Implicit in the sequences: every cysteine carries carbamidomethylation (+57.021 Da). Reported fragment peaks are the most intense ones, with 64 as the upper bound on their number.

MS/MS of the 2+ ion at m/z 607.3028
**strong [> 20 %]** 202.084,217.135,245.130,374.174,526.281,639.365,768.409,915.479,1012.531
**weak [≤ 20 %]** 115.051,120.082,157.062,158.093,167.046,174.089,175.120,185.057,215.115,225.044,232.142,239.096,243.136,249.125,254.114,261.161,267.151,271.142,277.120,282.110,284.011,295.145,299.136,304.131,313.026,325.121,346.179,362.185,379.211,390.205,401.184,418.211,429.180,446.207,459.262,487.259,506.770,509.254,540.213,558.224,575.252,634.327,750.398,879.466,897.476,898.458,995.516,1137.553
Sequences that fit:
#1 SNPFEIFFGR: 0.99
Molecular formula: C58H80N14O15
Mass error: -1.4 ppm
Intensity explained: 92%
Protein match: DnaJ homolog subfamily B member 4 (DNAJB4, Q9UDY4)
Position in protein: 105-114
Neutral mass: 1212.591 Da
Fragment annotation: 175.120 -> y1, 232.142 -> y2, 379.211 -> y3, 526.281 -> y4, 639.365 -> y5, 768.409 -> y6, 915.479 -> y7, 1012.531 -> y8, 506.770 -> y8 2+, 202.084 -> b2, 299.136 -> b3, 446.207 -> b4, 575.252 -> b5, 158.093 -> y1-NH3, 215.115 -> y2-NH3, 362.185 -> y3-NH3, 509.254 -> y4-NH3, 750.398 -> y6-H2O, 897.476 -> y7-H2O, 898.458 -> y7-NH3, 185.057 -> b2-NH3, 282.110 -> b3-NH3, 429.180 -> b4-NH3, 558.224 -> b5-NH3, 174.089 -> a2, 271.142 -> a3, 418.211 -> a4, 217.135 -> PF-CO internal, 243.136 -> EI internal, 245.130 -> PF internal, 249.125 -> FE-CO internal, 261.161 -> IF internal, 267.151 -> FF-CO internal, 277.120 -> FE internal, 295.145 -> FF internal, 374.174 -> PFE internal, 390.205 -> FEI internal, 487.259 -> PFEI internal, 634.327 -> PFEIF internal, 120.082 -> F immonium

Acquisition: Taxonomy: Homo sapiens. Precursors were fragmented using HCD.